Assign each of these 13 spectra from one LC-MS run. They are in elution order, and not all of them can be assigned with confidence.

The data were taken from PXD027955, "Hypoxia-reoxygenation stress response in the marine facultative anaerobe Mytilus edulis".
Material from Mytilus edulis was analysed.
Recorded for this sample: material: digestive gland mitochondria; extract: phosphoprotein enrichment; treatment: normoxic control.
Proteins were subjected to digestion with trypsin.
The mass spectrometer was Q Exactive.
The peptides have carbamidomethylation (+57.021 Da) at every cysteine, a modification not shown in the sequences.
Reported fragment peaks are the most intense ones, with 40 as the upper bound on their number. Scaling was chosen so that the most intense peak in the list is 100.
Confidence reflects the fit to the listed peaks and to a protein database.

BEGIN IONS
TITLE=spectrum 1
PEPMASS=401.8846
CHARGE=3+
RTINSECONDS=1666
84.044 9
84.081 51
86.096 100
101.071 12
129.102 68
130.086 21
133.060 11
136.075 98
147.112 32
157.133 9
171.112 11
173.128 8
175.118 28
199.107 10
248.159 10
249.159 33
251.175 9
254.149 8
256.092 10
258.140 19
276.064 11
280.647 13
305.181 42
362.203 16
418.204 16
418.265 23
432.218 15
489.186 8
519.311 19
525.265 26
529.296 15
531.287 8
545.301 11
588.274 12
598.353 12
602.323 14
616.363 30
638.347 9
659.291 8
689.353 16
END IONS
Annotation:
y1 +K: 147.112
y2 +T: 248.159
y3 +G: 305.181
y4 +I: 418.265
y5 +T: 519.311
y6 +P: 616.363
b5: 588.274
y1-H2O: 129.102
y1-NH3: 130.086
y6-H2O: 598.353
prec 2+: 602.323
imm. K-NH3: 84.081
imm. L/I: 86.096
Match: LKDCAPTIGTK
Certainty: 99%
PTMs: only the fixed ones; Monoisotopic mass: 1202.6329 Da; Protein: ATP1B (MEDL_63627, A0A8S3V676); Cleavage: one end was not made by the enzyme; Stretches of unproven order: L1-A5

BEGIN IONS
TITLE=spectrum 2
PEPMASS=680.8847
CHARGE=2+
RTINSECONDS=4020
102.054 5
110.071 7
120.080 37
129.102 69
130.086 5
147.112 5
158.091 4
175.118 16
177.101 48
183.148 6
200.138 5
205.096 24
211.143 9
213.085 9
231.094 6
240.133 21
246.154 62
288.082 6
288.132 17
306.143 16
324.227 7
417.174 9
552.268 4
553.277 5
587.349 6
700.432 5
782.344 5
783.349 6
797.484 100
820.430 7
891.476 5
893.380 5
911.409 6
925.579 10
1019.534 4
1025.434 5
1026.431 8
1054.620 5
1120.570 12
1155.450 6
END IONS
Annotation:
y1 +R: 175.118
y2 +A: 246.154
y5 +IID: 587.349
y6 +I: 700.432
y7 +P: 797.484
y8 +K: 925.579
y9 +E: 1054.620
b2 +GF: 205.096
b3 +T: 306.143
y1-NH3: 158.091
b3-H2O: 288.132
b4-H2O: 417.174
a2: 177.101
internal PI-CO: 183.148
internal PI: 211.143
internal TE-H2O: 213.085
internal TE: 231.094
internal PII: 324.227
imm. E: 102.054
imm. F: 120.080
Match: GFTEKPIIIDAR via the M+1 peak
Certainty: 99%
PTMs: none; Monoisotopic mass: 1358.7558 Da; Protein: Large ribosomal subunit protein uL13 (RpL13A, Q3HNK3); Stretches of unproven order: G1-F2, I8-D10

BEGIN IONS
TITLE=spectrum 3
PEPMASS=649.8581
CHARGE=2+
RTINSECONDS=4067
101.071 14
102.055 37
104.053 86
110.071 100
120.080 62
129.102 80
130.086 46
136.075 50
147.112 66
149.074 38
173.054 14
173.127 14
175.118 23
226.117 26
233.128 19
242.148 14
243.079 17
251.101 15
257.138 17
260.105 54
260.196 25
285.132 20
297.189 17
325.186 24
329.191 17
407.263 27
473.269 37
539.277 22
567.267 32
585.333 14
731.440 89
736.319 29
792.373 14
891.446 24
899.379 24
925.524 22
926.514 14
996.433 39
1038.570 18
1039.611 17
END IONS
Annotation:
y1 +K: 147.112
y2 +L: 260.196
y3 +F: 407.263
y7: 731.440
y9 +GH: 925.524
b2 +MQ: 260.105
b5 +LGH: 567.267
b8 +PGA: 792.373
b9 +V: 891.446
y1-H2O: 129.102
y1-NH3: 130.086
b2-NH3: 243.079
internal PGA: 226.117
internal QL: 242.148
internal PGAV: 325.186
internal PGAVFL: 585.333
imm. Q: 101.071
imm. M: 104.053
imm. H: 110.071
imm. F: 120.080
Match: MQLGHPGAVFLK via the M+1 peak
Certainty: 99%
PTMs: none; Monoisotopic mass: 1296.7013 Da; Stretches of unproven order: M1-Q2, G4-H5, P6-A8

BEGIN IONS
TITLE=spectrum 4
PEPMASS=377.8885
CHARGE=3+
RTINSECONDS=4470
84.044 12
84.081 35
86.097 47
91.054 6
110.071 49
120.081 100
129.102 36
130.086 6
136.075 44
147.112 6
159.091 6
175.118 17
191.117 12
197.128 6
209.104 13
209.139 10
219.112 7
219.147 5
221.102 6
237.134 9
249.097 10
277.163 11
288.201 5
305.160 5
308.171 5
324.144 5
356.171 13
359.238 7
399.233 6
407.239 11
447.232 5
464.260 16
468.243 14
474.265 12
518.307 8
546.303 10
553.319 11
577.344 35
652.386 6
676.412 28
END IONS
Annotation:
y1 +R: 175.118
y2 +L: 288.201
y4 +HQ: 553.319
y4 2+: 277.163
y5 +V: 652.386
y3-NH3: 399.233
imm. Q-NH3: 84.044
imm. L/I: 86.097
imm. H: 110.071
imm. F: 120.081
Match: LFAFVHQLR via the M+1 peak
Certainty: 55%

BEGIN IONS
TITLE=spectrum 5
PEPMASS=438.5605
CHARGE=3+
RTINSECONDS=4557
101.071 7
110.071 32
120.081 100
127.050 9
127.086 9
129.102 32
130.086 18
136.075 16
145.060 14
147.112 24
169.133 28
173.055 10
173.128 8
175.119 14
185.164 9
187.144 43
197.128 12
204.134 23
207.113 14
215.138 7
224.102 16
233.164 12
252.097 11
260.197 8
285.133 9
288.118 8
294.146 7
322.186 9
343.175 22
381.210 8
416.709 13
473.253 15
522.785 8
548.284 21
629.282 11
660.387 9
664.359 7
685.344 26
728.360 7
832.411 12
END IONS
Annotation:
y1 +K: 147.112
y2 +G: 204.134
y5 +CAI: 548.284
y6 +H: 685.344
y6 2+: 343.175
y7 +F: 832.411
y7 2+: 416.709
y8 2+ +L: 473.253
y9 2+ +V: 522.785
y10 3+ +P: 381.210
b2 +DG: 173.055
y1-H2O: 129.102
y1-NH3: 130.086
b3-H2O: 252.097
a2: 145.060
internal PV-CO: 169.133
internal PV: 197.128
internal FH: 285.133
imm. H: 110.071
imm. F: 120.081
Match: DGPVLFHCAIGK
Certainty: 99%
PTMs: only the fixed ones; Monoisotopic mass: 1312.6598 Da; Protein: Uncharacterized protein (MEDL_47413, A0A8S3TMD1); Cleavage: one end was not made by the enzyme; Stretches of unproven order: D1-G2, C8-I10

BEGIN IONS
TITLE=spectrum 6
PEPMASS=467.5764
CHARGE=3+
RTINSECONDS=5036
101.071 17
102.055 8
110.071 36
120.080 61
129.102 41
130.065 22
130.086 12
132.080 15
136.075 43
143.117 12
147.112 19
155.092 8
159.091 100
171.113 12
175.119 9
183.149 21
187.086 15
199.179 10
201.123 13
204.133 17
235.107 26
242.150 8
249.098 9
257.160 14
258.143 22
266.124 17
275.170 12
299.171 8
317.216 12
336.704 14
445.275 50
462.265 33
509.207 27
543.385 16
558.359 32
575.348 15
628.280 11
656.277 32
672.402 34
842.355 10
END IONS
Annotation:
y1 +K: 147.112
y2 +Q: 275.170
y4 +GL: 445.275
y5 +I: 558.359
b2 +HQ: 266.124
b5 +GAD: 509.207
b6 +F: 656.277
b7 +W: 842.355
y1-H2O: 129.102
y1-NH3: 130.086
y2-H2O: 257.160
y2-NH3: 258.143
b2-NH3: 249.098
a6: 628.280
internal IG-CO: 143.117
internal IG: 171.113
internal LQ: 242.150
internal GLQ: 299.171
imm. Q: 101.071
imm. H: 110.071
imm. F: 120.080
imm. W: 159.091
Match: HQGADFWIGLQK via the M+1 peak
Certainty: 99%
PTMs: none; Monoisotopic mass: 1398.7044 Da; Stretches of unproven order: H1-Q2, G3-D5, G9-L10

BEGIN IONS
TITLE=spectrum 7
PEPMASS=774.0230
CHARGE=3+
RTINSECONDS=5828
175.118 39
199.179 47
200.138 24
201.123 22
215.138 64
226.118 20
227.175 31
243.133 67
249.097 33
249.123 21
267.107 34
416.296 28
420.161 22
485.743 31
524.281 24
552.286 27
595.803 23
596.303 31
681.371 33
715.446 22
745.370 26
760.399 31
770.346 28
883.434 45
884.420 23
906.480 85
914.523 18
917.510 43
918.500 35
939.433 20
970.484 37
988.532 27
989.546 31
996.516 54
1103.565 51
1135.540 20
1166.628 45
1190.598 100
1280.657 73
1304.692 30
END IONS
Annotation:
y1 +R: 175.118
y5: 745.370
y7 +PQ: 970.484
y7 2+: 485.743
y5-CH4SO: 681.371
y7-CH4SO: 906.480
a2: 249.123
Match: EFGDKITEGQEDPQYM(+15.99)FLR via the M+1 peak
Certainty: 55%

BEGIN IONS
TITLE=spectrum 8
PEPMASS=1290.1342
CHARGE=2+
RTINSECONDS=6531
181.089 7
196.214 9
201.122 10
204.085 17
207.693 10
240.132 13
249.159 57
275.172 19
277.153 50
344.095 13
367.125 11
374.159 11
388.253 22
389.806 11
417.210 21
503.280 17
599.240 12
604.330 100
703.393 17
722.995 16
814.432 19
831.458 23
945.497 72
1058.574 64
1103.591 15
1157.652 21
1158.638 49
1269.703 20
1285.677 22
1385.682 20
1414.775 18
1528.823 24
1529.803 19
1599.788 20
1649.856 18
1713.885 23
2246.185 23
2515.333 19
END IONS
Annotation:
y2 +QK: 275.172
y3 +L: 388.253
y4 +D: 503.280
y5 +T: 604.330
y6 +V: 703.393
y7 +Q: 831.458
y8 +N: 945.497
y9 +L: 1058.574
y10 +V: 1157.652
y12 +EQ: 1414.775
y13 +N: 1528.823
y15 +NA: 1713.885
b2 +YL: 277.153
y7-NH3: 814.432
b4-H2O: 417.210
a2: 249.159
internal VT: 201.122
Match: YLASVDTDNANEQVLNQVTDLQK via the M+1 peak
Certainty: 95%
PTMs: none; Monoisotopic mass: 2577.2558 Da; Protein: Uncharacterized protein (MEDL_55050, A0A8S3UAU5); Stretches of unproven order: Y1-L2, A3-D8, N9-A10, E12-Q13, Q22-K23

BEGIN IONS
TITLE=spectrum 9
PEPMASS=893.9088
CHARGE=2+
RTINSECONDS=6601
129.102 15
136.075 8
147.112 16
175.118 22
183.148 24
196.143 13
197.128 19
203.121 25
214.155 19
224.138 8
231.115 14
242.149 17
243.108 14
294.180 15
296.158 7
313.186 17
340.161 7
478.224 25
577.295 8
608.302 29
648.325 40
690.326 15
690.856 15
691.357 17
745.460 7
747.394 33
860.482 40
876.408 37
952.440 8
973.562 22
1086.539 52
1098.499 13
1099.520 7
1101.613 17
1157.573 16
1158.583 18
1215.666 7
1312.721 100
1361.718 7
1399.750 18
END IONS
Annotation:
y1 +K: 147.112
y2 +F: 294.180
y5 +AQD: 608.302
y9: 1098.499
b2 +MV: 231.115
y1-H2O: 129.102
a2: 203.121
Match: MVNQNTFDDIAQDFK via the M+1 peak
Certainty: 80%

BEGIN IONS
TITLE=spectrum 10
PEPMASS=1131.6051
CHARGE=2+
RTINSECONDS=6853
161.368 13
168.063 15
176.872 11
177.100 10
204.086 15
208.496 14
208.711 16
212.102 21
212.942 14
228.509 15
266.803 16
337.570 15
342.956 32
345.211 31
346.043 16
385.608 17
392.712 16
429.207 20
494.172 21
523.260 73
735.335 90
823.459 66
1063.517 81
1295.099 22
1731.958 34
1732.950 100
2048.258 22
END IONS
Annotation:
y3 +PTK: 345.211
y8: 823.459
y16: 1731.958
b4: 429.207
y16 13C: 1732.950
Match: GDKQTPDIEEIIVGPLPNPTK via the M+1 peak
Certainty: 60%

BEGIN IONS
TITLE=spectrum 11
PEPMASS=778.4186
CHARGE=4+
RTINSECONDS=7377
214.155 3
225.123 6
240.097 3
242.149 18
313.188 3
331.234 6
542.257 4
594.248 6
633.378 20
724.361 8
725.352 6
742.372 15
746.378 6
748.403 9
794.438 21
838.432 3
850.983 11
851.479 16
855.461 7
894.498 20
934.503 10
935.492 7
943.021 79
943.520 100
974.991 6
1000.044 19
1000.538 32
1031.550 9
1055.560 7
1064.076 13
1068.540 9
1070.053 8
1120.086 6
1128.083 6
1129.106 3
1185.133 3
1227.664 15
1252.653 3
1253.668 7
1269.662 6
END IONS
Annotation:
y5: 633.378
y6 +D: 748.403
y8 +SV: 934.503
y9 +P: 1031.550
y11 +PV: 1227.664
y14 2+ +GFR: 794.438
y15 2+ +L: 850.983
y16 2+ +S: 894.498
y17 2+ +P: 943.021
y18 2+ +N: 1000.044
y19 2+ +Q: 1064.076
b2 +LQ: 242.149
b5 +GQD: 542.257
b7 +SL: 742.372
b8 +L: 855.461
y19-NH3 2+: 1055.560
b2-NH3: 225.123
b7-H2O: 724.361
b7-NH3: 725.352
b8-NH3: 838.432
a2: 214.155
y15 2+ 13C: 851.479
y17 2+ 13C: 943.520
y18 2+ 13C: 1000.538
Match: LQGQDSLLQQNPSLGFRPVPSVDMTLIR via the M+1 peak
Certainty: 98%
PTMs: none; Monoisotopic mass: 3108.6390 Da; Protein: ATP1B (MEDL_16794, A0A8S3R2X9); Stretches of unproven order: L1-Q2, G3-D5, S6-L7, G15-R17, P18-V19, S21-V22, M24-R28

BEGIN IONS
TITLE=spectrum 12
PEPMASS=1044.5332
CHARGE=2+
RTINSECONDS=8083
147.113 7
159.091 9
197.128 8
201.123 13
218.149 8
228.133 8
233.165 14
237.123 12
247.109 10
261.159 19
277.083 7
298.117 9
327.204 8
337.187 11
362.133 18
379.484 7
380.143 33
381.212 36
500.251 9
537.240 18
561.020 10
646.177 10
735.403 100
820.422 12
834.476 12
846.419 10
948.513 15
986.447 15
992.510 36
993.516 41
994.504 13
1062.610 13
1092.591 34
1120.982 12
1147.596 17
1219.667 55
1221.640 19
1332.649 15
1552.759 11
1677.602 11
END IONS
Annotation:
y1 +K: 147.113
y2 +A: 218.149
y3 +Y: 381.212
y7: 735.403
y8 +V: 834.476
y9 +N: 948.513
b2 +FL: 261.159
b4 +EM(+15.99): 537.240
y2-NH3: 201.123
a2: 233.165
internal INV: 327.204
Match: FLEM(+15.99)IDFNINVPASVYAK via the M+1 peak
Certainty: 90%
PTMs: oxidation on M4; Monoisotopic mass: 2086.0445 Da; Stretches of unproven order: F1-L2, E3-M4, I5-I9, P12-V15

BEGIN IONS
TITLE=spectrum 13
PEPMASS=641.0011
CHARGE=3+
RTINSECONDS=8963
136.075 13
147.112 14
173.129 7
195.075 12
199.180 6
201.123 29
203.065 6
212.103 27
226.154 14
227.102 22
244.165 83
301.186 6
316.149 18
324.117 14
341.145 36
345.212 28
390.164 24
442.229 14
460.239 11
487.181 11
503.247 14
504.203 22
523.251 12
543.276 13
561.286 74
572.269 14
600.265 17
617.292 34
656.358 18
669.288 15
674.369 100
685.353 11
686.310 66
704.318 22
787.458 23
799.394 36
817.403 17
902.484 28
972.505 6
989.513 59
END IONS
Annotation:
y1 +K: 147.112
y2 +P: 244.165
y3 +T: 345.212
y4 +D: 460.239
y5 +T: 561.286
y6 +L: 674.369
y7 +I: 787.458
y8 +D: 902.484
y9 +S: 989.513
b2 +NP: 212.103
b3 +E: 341.145
b4 +Y: 504.203
b5 +L: 617.292
b6 +S: 704.318
b7 +L: 817.403
y2-H2O: 226.154
y4-H2O: 442.229
y5-H2O: 543.276
y6-H2O: 656.358
b2-NH3: 195.075
b3-NH3: 324.117
b4-NH3: 487.181
b5-NH3: 600.265
b6-H2O: 686.310
b7-H2O: 799.394
internal LS-CO: 173.129
internal LS: 201.123
internal SD: 203.065
internal PE: 227.102
internal LSD: 316.149
internal PEY: 390.164
internal PEYL: 503.247
imm. Y: 136.075
Match: NPEYLSLLSDILTDTPK via the M+2 peak
Certainty: 90%
PTMs: none; Monoisotopic mass: 1917.9935 Da; Protein: MMEL1 (MEDL_17309, A0A8S3R7I6); Stretches of unproven order: N1-P2